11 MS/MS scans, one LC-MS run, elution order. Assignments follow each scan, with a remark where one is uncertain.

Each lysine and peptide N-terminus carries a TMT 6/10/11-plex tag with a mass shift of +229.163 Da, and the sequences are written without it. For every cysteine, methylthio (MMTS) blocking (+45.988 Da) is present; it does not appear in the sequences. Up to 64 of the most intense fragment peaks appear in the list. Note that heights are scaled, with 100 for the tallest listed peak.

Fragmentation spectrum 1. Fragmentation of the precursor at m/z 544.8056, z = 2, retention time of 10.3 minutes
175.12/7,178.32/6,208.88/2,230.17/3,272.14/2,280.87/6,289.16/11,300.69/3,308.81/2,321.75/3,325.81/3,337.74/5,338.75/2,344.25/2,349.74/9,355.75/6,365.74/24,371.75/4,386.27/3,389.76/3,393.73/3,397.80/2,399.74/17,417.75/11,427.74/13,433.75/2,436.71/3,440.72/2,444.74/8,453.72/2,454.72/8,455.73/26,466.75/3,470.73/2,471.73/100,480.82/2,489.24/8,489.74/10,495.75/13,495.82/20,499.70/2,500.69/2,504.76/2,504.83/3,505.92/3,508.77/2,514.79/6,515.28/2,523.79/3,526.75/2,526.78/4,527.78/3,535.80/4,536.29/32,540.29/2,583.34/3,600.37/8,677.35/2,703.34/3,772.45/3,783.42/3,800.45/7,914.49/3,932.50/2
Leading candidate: RVDAENR
ID confidence: 0.35
Interpreted peaks:
| m/z | ion |
|---|---|
| 175.12 | y1 |
| 230.17 | intact tag |
| 272.14 | y2-NH3 |
| 289.16 | y2 |
| 386.27 | b1 |
| 489.24 | y4 |
| 535.80 | prec-H2O²⁺ |
| 536.29 | prec-NH3²⁺ |
| 583.34 | b3-NH3 |
| 600.37 | b3 |
| 703.34 | y6 |
| 772.45 | a5 |
| 783.42 | b5-NH3 |
| 800.45 | b5 |
| 914.49 | b6 |

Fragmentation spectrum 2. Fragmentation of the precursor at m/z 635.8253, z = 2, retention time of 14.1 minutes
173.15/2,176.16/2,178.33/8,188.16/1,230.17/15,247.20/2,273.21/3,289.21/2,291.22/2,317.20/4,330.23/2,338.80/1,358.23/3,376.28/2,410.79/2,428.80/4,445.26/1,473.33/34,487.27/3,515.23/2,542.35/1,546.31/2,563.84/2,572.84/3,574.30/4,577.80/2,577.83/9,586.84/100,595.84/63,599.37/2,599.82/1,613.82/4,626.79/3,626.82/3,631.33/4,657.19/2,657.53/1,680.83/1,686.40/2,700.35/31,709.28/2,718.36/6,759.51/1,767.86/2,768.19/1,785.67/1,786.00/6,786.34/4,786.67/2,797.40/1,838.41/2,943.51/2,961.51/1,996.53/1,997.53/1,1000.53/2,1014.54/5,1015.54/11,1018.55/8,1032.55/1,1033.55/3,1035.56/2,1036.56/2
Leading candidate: SQEGS[+79.9663]PK
ID confidence: 0.85
Mods: phosphorylation on S5 | Bond coverage: 6 of 6 | Protein: Bestrophin-3 (Best3, Q6H1V1) | Order taken from the database: none
Interpreted peaks:
| m/z | ion |
|---|---|
| 230.17 | intact tag |
| 289.21 | a1 |
| 317.20 | b1 |
| 376.28 | y1 |
| 445.26 | b2 |
| 473.33 | y2 |
| 542.35 | y3-H3PO4 |
| 546.31 | a3 |
| 574.30 | b3 |
| 586.84 | prec-H3PO4²⁺ |
| 599.37 | y4-H3PO4 |
| 626.82 | prec-H2O²⁺ |
| 631.33 | b4 |
| 700.35 | b5-H3PO4 |
| 797.40 | b6-H3PO4 |

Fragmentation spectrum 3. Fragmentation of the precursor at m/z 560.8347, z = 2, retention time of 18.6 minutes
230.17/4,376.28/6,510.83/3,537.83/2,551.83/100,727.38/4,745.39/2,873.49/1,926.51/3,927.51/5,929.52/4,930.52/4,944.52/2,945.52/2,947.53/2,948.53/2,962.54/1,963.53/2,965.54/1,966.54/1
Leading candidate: no confident match

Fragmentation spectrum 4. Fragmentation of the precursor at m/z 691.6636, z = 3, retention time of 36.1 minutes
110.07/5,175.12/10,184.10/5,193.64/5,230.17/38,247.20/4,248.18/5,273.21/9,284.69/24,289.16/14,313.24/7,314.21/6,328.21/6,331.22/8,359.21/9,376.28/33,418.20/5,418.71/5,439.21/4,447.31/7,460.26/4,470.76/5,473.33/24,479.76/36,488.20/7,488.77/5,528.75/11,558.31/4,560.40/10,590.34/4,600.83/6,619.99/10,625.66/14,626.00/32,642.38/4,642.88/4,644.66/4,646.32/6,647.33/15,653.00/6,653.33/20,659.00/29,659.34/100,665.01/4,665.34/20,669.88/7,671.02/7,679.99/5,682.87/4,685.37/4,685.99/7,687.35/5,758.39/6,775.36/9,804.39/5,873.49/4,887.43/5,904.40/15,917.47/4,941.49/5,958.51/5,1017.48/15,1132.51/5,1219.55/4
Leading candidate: unassigned

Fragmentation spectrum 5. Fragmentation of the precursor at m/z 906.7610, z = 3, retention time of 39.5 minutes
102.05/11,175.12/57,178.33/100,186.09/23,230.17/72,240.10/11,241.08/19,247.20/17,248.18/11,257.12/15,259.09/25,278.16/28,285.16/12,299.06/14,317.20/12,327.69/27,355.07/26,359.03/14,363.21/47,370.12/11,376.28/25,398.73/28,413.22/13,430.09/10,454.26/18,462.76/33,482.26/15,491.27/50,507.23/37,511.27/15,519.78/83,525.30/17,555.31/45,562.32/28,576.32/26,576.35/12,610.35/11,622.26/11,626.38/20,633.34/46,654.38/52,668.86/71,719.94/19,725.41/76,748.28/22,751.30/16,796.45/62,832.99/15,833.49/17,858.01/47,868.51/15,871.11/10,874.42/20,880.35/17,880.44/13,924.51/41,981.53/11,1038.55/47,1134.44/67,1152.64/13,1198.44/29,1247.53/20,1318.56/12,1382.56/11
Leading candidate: no peptide assigned

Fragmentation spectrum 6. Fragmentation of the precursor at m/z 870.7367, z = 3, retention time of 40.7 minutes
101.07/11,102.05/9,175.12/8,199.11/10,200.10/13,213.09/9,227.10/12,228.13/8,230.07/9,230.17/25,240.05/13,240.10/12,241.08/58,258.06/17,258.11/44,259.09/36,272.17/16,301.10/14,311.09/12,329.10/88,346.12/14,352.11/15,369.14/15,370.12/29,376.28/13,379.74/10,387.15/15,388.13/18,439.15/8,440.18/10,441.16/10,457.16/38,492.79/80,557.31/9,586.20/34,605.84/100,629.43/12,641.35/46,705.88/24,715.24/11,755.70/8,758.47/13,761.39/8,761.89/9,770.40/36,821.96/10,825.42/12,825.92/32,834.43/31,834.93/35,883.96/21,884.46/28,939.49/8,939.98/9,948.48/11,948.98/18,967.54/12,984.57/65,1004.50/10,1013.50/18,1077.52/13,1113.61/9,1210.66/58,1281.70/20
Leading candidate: none found

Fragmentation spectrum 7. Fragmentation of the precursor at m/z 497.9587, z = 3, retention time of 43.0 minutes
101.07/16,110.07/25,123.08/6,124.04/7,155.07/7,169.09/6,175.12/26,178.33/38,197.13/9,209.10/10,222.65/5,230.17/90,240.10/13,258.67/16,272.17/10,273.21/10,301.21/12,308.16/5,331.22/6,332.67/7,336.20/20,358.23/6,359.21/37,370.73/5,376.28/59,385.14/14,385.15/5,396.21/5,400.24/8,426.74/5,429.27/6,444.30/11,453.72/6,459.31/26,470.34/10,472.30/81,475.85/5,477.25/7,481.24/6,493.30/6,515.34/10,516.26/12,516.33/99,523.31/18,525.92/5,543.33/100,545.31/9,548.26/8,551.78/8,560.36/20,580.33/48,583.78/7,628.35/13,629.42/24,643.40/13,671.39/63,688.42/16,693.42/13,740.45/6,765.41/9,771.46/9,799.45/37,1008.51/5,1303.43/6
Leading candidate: EIAQQLGM[+15.9949]K
ID confidence: 0.99
Mods: oxidation on M8 | Bond coverage: 8 of 8 | Protein: NADH dehydrogenase [ubiquinone] 1 alpha subcomplex subunit 10, mitochondrial (Ndufa10, Q99LC3) | Order taken from the database: none
Interpreted peaks:
| m/z | ion |
|---|---|
| 101.07 | Q immonium |
| 230.17 | intact tag |
| 331.22 | a1 |
| 359.21 | b1 |
| 376.28 | y1 |
| 444.30 | a2 |
| 459.31 | y2-CH4SO |
| 472.30 | b2 |
| 515.34 | a3 |
| 516.33 | y3-CH4SO |
| 523.31 | y2 |
| 543.33 | b3 |
| 580.33 | y3 |
| 629.42 | y4-CH4SO |
| 643.40 | a4 |
| 671.39 | b4 |
| 693.42 | y4 |
| 771.46 | a5 |
| 799.45 | b5 |

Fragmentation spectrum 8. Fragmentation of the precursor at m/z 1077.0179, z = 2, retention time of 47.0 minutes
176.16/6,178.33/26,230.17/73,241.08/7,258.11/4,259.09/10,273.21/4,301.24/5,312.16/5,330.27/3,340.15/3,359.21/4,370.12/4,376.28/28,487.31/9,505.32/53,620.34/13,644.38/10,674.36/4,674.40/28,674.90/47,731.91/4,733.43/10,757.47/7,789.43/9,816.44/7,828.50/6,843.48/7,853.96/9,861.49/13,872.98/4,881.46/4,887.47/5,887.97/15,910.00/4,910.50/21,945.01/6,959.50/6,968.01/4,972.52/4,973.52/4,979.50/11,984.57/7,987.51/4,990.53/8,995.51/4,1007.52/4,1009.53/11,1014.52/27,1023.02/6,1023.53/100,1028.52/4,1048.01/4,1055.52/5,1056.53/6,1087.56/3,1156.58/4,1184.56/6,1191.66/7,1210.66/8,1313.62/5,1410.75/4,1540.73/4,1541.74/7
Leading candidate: no peptide assigned

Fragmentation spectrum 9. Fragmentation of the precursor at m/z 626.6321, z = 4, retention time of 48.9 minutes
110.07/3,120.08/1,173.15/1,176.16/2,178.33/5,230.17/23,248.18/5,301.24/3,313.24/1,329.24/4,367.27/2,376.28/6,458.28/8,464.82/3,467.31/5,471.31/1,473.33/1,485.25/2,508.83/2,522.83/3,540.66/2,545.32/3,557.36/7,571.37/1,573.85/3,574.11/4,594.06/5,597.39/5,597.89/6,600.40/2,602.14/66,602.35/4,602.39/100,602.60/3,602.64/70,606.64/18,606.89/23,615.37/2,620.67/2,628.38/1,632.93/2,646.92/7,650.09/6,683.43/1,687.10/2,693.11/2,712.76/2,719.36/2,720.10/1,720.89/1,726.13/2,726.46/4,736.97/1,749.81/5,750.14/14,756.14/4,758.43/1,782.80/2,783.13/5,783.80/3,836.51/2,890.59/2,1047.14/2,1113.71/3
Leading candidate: VEPAPLKVPT[+79.9663]AEKK
ID confidence: 0.99
Mods: phosphorylation on T10 | Bond coverage: 8 of 13 | Protein: Titin (Ttn, A2ASS6) | Order taken from the database: P3-L6, P9-T10, A11-E12
Interpreted peaks:
| m/z | ion |
|---|---|
| 230.17 | intact tag |
| 301.24 | a1 |
| 329.24 | b1 |
| 367.27 | y2²⁺ |
| 376.28 | y1 |
| 458.28 | b2 |
| 467.31 | y4²⁺ |
| 508.83 | y5-H3PO4²⁺ |
| 557.36 | y6-H3PO4²⁺ |
| 597.39 | b7²⁺ |
| 597.89 | b7²⁺ isotope |
| 602.14 | prec-H3PO4⁴⁺ |
| 602.39 | prec-H3PO4⁴⁺ isotope |
| 602.64 | prec-H3PO4⁴⁺ 2nd isotope |
| 606.89 | y7-H3PO4²⁺ |
| 646.92 | b8²⁺ |
| 736.97 | b10-H3PO4²⁺ |
| 836.51 | b6 |
| 890.59 | y10-H3PO4²⁺ |
| 1113.71 | y6-H3PO4 |

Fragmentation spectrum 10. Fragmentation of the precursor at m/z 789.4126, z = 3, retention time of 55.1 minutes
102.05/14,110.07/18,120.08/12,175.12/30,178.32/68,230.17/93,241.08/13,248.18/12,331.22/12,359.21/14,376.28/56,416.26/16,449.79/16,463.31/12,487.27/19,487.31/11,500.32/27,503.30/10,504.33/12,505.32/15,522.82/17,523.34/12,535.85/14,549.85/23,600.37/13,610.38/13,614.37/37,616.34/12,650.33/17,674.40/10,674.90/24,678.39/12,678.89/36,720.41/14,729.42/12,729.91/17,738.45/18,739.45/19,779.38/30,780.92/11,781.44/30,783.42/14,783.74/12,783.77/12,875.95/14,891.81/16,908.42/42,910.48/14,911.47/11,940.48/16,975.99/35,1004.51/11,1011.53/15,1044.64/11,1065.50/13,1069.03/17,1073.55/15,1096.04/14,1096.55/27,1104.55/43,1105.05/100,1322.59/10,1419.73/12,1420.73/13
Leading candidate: unassigned

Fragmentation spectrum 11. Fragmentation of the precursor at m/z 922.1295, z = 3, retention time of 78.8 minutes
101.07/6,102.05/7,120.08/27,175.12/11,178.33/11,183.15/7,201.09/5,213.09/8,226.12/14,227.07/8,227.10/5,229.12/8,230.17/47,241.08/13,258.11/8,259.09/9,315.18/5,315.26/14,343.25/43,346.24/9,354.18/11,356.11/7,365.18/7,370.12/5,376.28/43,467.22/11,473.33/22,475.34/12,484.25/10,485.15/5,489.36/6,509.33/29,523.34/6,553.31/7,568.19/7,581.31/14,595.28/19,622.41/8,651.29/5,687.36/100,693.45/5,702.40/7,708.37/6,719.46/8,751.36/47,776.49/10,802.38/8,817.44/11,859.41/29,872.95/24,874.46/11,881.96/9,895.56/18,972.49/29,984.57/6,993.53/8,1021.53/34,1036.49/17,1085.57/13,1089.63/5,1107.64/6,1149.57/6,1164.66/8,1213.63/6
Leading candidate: IPS[+79.9663]PIGFPSGPQQLLGDPFQGM[+15.9949]R
ID confidence: 0.99
Mods: phosphorylation on S3 and oxidation on M22 | Bond coverage: 8 of 22 | Protein: Eukaryotic translation initiation factor 4E transporter (Eif4enif1, Q9EST3) | Order taken from the database: P2-I5, P8-Q13, L15-D17, P18-M22
Interpreted peaks:
| m/z | ion |
|---|---|
| 101.07 | Q immonium |
| 120.08 | F immonium |
| 175.12 | y1 |
| 230.17 | intact tag |
| 315.18 | y3-CH4SO |
| 315.26 | a1 |
| 343.25 | b1 |
| 354.18 | internal PQQ |
| 467.22 | internal PSGPQ |
| 509.33 | b3-H3PO4 |
| 595.28 | internal PSGPQQ |
| 687.36 | y6-CH4SO |
| 719.46 | b5-H3PO4 |
| 751.36 | y6 |
| 776.49 | b6-H3PO4 |
| 802.38 | y7-CH4SO |
| 817.44 | b5 |
| 859.41 | y8-CH4SO |
| 874.46 | b6 |
| 972.49 | y9-CH4SO |
| 993.53 | a7 |
| 1021.53 | b7 |
| 1036.49 | y9 |
| 1085.57 | y10-CH4SO |
| 1107.64 | b9-H3PO4 |
| 1149.57 | y10 |
| 1164.66 | b10-H3PO4 |
| 1213.63 | y11-CH4SO |

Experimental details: Sample species: Mus musculus. Conditions of this sample: strain: C57BL/6J; material: quadriceps muscle; extract: TiO2 phosphopeptide enrichment (acetyl-lysine flow-through); sex: male; mixed groups: young, aged, aged + Corylin, pooled reference. For digestion, trypsin was used. What were the spectra measured on? Orbitrap Fusion Lumos.